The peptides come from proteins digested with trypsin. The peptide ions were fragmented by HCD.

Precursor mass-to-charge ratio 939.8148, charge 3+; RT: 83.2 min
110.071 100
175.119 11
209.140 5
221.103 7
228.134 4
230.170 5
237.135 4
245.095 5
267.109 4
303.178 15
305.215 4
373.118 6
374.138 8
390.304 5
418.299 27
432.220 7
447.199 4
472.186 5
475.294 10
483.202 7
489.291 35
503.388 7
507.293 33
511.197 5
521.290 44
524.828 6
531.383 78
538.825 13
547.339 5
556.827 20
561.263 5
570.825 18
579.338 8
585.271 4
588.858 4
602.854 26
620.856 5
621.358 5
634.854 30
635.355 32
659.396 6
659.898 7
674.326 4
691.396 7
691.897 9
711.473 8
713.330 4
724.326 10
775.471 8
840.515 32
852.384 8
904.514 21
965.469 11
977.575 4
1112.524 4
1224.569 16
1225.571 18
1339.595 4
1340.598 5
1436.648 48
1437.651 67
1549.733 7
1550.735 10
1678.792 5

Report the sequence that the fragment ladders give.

The 3+ precursor at m/z 939.8148 corresponds to a neutral mass of 2816.423 Da.

y series, reading in from the C-terminus, initial value water plus a proton (19.018):
y1 175.119: +156.101 = R
y2 303.178: +128.059 = Q
y3 432.220: +129.042 = E
y4 561.263: +129.043 = E
y5 724.326: +163.063 = Y
y6 852.384: +128.058 = Q
y7 965.469: +113.085 = L/I
y9 1224.569: +259.100 = maybe C(+57.02) + V, or M + Q; order not shown
y10 1339.595: +115.026 = D
y11 1436.648: +97.053 = P
y12 1549.733: +113.085 = L/I
Interval from the last y ion to the full peptide (MH+): 1267.70 = an open gap

b ladder from the N-terminus, baseline proton = 1.007:
b1 418.299: +417.292 = L/I with the terminal +304.21
b2 531.383: +113.084 = L/I
b4 775.471: +244.088 = maybe D + E, or M(+15.99) + P; order not shown
b5 904.514: +129.043 = E

Between the cleavages of b 904.514 and y 1549.733, by the precursor mass: 364.19 = an open gap

These singly charged ions give only part of the sequence: (+304.21)-LL[244.088]E[364.19]LPD[259.100]LQYEEQR. Mass does not tell L from I, so L stands for either.

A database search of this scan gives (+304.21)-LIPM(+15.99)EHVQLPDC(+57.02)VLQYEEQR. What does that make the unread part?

PM(+15.99) accounts for the 244.088 gap (calc. 244.088).
HVQ accounts for the 364.19 gap (calc. 364.186).
C(+57.02)V accounts for the 259.100 gap (calc. 259.099).
The peptide's calculated mass is 2816.416 Da.

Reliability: secure, 99%
Explained peaks:
110.071,H immonium
175.119,y1
209.140,int(HV-CO)
228.134,int(VQ)
237.135,int(HV)
245.095,int(PM(+15.99))
267.109,int(EH)
303.178,y2
305.215,whole tag
373.118,int(PDC(+57.02))
374.138,int(PM(+15.99)E)
390.304,a1
418.299,b1
432.220,y3
472.186,int(PDC(+57.02)V)
503.388,a2
511.197,int(PM(+15.99)EH)
521.290,b6^2+
531.383,b2
561.263,y4
570.825,b7^2+
585.271,int(PDC(+57.02)VL)
634.854,b8^2+
635.355,b8^2+ 13C
691.396,b9^2+
691.897,b9^2+ 13C
711.473,b4-CH4SO
713.330,int(PDC(+57.02)VLQ)
724.326,y5
775.471,b4
840.515,b5-CH4SO
852.384,y6
904.514,b5
965.469,y7
977.575,b6-CH4SO
1224.569,y9
1225.571,y9 13C
1339.595,y10
1340.598,y10 13C
1436.648,y11
1437.651,y11 13C
1549.733,y12
1550.735,y12 13C